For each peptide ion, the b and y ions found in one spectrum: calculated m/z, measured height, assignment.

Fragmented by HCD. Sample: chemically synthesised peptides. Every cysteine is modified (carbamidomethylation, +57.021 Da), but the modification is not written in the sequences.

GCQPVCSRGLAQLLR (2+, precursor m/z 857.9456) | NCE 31
<pre>
* 175.119: 1000 <y1>
* 218.059: 320 <b2>
* 288.203: 80 <y2>
* 346.118: 220 <b3>
* 401.287: 80 <y3>
* 443.171: 70 <b4>
* 507.314: 50 <y9 2+>
* 529.346: 40 <y4>
* 542.239: 70 <b5>
* 600.383: 130 <y5>
* 657.806: 70 <b12 2+>
* 685.390: 250 <y12 2+>
* 702.270: 30 <b6>
* 714.348: 60 <b13 2+>
* 749.420: 60 <y13 2+>
* 770.488: 310 <y7>
* 770.890: 50 <b14 2+>
* 829.435: 60 <y14 2+>
* 945.403: 110 <b8>
* 1115.508: 50 <b10>
* 1186.546: 50 <b11>
* 1314.604: 80 <b12>
* 1427.688: 90 <b13>
* 1540.772: 270 <b14>
</pre>

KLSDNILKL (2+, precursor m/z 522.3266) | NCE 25
<pre>
* 132.102: 55 <y1>
* 242.186: 143 <b2>
* 260.197: 396 <y2>
* 329.218: 11 <b3>
* 373.281: 77 <y3>
* 392.732: 11 <b7 2+>
* 444.245: 110 <b4>
* 456.779: 77 <b8 2+>
* 486.365: 11 <y4>
* 558.288: 33 <b5>
* 600.408: 99 <y5>
* 671.372: 231 <b6>
* 715.435: 22 <y6>
* 784.456: 1000 <b7>
* 802.467: 396 <y7>
* 912.551: 77 <b8>
* 915.551: 341 <y8>
</pre>

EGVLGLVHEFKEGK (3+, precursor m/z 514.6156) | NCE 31
<pre>
* 147.113: 60 <y1>
* 187.071: 60 <b2>
* 204.134: 90 <y2>
* 286.140: 40 <b3>
* 333.177: 30 <y3>
* 437.725: 200 <y7 2+>
* 487.259: 150 <y8 2+>
* 543.801: 80 <y9 2+>
* 572.311: 1000 <y10 2+>
* 608.340: 60 <y5>
* 628.854: 420 <y11 2+>
* 678.388: 60 <y12 2+>
* 706.898: 200 <y13 2+>
* 737.383: 90 <y6>
* 874.442: 130 <y7>
* 973.510: 30 <y8>
</pre>

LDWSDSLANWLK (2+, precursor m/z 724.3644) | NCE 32
<pre>
* 147.113: 220 <y1>
* 229.118: 310 <b2>
* 260.197: 190 <y2>
* 415.198: 100 <b3>
* 446.276: 240 <y3>
* 502.230: 80 <b4>
* 560.319: 310 <y4>
* 610.309: 30 <y10 2+>
* 617.257: 20 <b5>
* 631.356: 480 <y5>
* 704.289: 30 <b6>
* 744.440: 210 <y6>
* 817.373: 20 <b7>
* 831.472: 420 <y7>
* 888.410: 20 <b8>
* 946.499: 600 <y8>
* 1002.453: 20 <b9>
* 1033.531: 1000 <y9>
* 1188.532: 20 <b10>
* 1219.611: 270 <y10>
* 1334.638: 200 <y11>
</pre>

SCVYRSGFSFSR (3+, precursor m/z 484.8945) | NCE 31
<pre>
* 175.119: 60 <y1>
* 248.070: 140 <b2>
* 262.151: 20 <y2>
* 409.219: 30 <y3>
* 472.241: 50 <y8 2+>
* 496.251: 90 <y4>
* 553.773: 520 <y9 2+>
* 603.307: 1000 <y10 2+>
* 643.320: 20 <y5>
* 683.322: 150 <y11 2+>
* 700.341: 20 <y6>
* 787.373: 80 <y7>
* 810.356: 20 <b7>
</pre>

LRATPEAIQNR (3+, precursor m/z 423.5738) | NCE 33
<pre>
* 175.119: 190 <y1>
* 221.642: 40 <b4 2+>
* 265.656: 40 <y4 2+>
* 270.169: 100 <b5 2+>
* 270.192: 40 <b2>
* 289.162: 210 <y2>
* 334.690: 40 <b6 2+>
* 341.230: 30 <b3>
* 370.208: 50 <b7 2+>
* 414.222: 20 <y7 2+>
* 417.220: 1000 <y3>
* 442.277: 710 <b4>
* 530.305: 420 <y4>
* 601.342: 530 <y5>
* 668.373: 660 <b6>
* 730.384: 100 <y6>
* 739.410: 420 <b7>
* 852.494: 20 <b8>
</pre>

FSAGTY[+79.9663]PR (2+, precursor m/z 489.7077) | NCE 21
<pre>
* 235.108: 470 <b2>
* 272.172: 90 <y2>
* 306.145: 40 <b3>
* 308.628: 20 <y4 2+>
* 337.139: 30 <y5 2+>
* 363.166: 40 <b4>
* 372.657: 320 <y6 2+>
* 416.173: 150 <y7 2+>
* 464.214: 10 <b5>
* 515.201: 100 <y3>
* 616.249: 130 <y4>
* 673.271: 590 <y5>
* 707.244: 10 <b6>
* 744.308: 1000 <y6>
* 831.340: 340 <y7>
</pre>

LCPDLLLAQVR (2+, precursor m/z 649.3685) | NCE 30
<pre>
* 175.119: 20 <y1>
* 274.122: 300 <b2>
* 274.187: 10 <y2>
* 402.246: 20 <y3>
* 473.283: 100 <y4>
* 486.202: 20 <b4>
* 512.811: 260 <y9 2+>
* 586.367: 150 <y5>
* 592.826: 80 <y10 2+>
* 599.286: 20 <b5>
* 699.451: 120 <y6>
* 712.370: 20 <b6>
* 812.535: 110 <y7>
* 927.562: 50 <y8>
* 1024.615: 1000 <y9>
</pre>

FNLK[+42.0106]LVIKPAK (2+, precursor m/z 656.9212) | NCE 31
<pre>
* 147.113: 150 <y1>
* 218.150: 60 <y2>
* 262.119: 1000 <b2>
* 315.203: 950 <y3>
* 375.203: 310 <b3>
* 443.298: 460 <y4>
* 469.823: 130 <y8 2+>
* 526.366: 430 <y9 2+>
* 545.308: 250 <b4>
* 556.382: 310 <y5>
* 583.387: 190 <y10 2+>
* 655.450: 550 <y6>
* 658.392: 180 <b5>
* 757.461: 180 <b6>
* 768.534: 950 <y7>
* 870.545: 60 <b7>
* 938.640: 630 <y8>
* 1051.724: 380 <y9>
* 1165.767: 40 <y10>
* 1166.730: 30 <b10>
</pre>

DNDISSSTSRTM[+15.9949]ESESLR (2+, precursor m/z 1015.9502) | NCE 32
<pre>
* 175.119: 818 <y1>
* 230.077: 227 <b2>
* 288.203: 106 <y2>
* 345.104: 1000 <b3>
* 375.235: 500 <y3>
* 458.188: 151 <b4>
* 504.278: 45 <y4>
* 545.220: 45 <b5>
* 591.310: 545 <y5>
* 656.812: 45 <y11 2+>
* 720.352: 106 <y6>
* 743.844: 61 <y13 2+>
* 843.902: 864 <y15 2+>
* 958.437: 788 <y17 2+>
* 968.435: 106 <y8>
* 1063.465: 61 <b10>
</pre>